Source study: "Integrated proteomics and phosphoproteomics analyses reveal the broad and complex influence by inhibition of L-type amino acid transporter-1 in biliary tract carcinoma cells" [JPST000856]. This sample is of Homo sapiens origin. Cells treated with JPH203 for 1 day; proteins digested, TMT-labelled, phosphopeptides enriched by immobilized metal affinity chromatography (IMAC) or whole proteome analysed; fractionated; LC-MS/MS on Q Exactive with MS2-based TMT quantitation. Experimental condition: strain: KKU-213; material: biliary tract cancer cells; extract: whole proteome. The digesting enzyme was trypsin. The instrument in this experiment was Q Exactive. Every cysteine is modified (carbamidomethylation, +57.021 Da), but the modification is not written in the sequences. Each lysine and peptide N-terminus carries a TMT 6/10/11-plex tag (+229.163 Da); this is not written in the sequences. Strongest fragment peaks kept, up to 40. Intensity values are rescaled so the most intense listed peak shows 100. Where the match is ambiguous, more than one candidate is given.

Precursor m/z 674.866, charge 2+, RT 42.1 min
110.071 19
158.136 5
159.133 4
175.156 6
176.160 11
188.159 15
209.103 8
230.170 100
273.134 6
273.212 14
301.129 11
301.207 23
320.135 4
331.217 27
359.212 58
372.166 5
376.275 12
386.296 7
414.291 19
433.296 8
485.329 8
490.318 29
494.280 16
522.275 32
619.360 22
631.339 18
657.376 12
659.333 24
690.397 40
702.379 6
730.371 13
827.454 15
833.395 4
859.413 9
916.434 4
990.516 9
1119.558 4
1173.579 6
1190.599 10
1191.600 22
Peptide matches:
#1 EYHAEGGK	99%
Modifications: only the fixed ones | Formula: C54[13C]8H95N13[15N]2O18 | Share of listed intensity explained: 74% | Protein: Epidermal growth factor receptor (EGFR, P00533) | Protein positions: 868-875 | Organism: Homo sapiens | Measured neutral mass: 1347.717 Da
Annotated peaks: {"376.275": "y1", "433.296": "y2", "490.318": "y3", "619.360": "y4", "690.397": "y5", "827.454": "y6", "990.516": "y7", "359.212": "b1", "522.275": "b2", "659.333": "b3", "730.371": "b4", "859.413": "b5", "916.434": "b6", "331.217": "a1", "494.280": "a2", "631.339": "a3", "702.379": "a4", "209.103": "int. HA", "273.134": "int. YH-CO", "301.129": "int. YH", "372.166": "int. YHA", "110.071": "imm(H)", "230.170": "tag ion"}